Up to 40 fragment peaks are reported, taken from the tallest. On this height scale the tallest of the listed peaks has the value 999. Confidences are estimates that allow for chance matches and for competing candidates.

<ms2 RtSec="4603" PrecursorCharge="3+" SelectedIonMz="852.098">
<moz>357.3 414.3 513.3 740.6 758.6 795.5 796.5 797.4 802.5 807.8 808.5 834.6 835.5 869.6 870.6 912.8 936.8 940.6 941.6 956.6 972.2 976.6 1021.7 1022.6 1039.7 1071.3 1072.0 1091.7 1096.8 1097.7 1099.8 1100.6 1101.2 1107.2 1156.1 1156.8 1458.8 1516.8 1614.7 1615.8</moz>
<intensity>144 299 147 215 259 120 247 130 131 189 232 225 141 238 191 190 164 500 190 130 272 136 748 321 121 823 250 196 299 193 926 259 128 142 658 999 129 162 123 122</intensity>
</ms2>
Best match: VFDYSALDTM[Oxidation]DALGVAENLVGLPK (prob. 0.90)
Modified residues: oxidation on M10
Calculated mass: 2553.2673 Da
Backbone bonds with an ion: 12 of 23
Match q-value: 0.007
Measured neutral mass: 2553.272 Da
Peptide ends: one end was not made by the enzyme
Annotated peaks: 1099.8 is b21++; 1071.3 is b20++; 1021.7 is b19++; 1156.1 is b22++; 940.6 is y9; 414.3 is y4; 1096.8 is y11; 972.2 is y19++; 758.6 is b14++; 796.5 is b7; 869.6 is y8; 834.6 is b16-H2O++; 740.6 is y7; 1097.7 is y11 isotope; 941.6 is y9 isotope; 807.8 is b15++; 936.8 is y18++; 513.3 is y5; 357.3 is y3; 797.4 is b7 isotope; 1458.8 is b13; 1614.7 is b15; 1615.8 is b15 isotope; 1039.7 is y10

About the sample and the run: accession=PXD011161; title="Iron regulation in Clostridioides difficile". The specimen is from Clostridioides difficile 050-P50-2011. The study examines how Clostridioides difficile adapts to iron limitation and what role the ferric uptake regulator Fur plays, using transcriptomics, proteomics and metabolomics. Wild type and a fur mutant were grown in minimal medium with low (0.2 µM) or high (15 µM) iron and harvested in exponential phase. Recorded for this sample: material: cells (cytoplasmic proteome); genotype: wild type; treatment: low iron; dose: 0.2 µM iron; time: exponential growth phase; medium: Clostridium difficile minimal medium (CDMM). The peptides come from proteins digested with trypsin. Precursors were fragmented using CID; instrument: LTQ Orbitrap Elite. The fragment scans are low resolution (about ±0.5 m/z).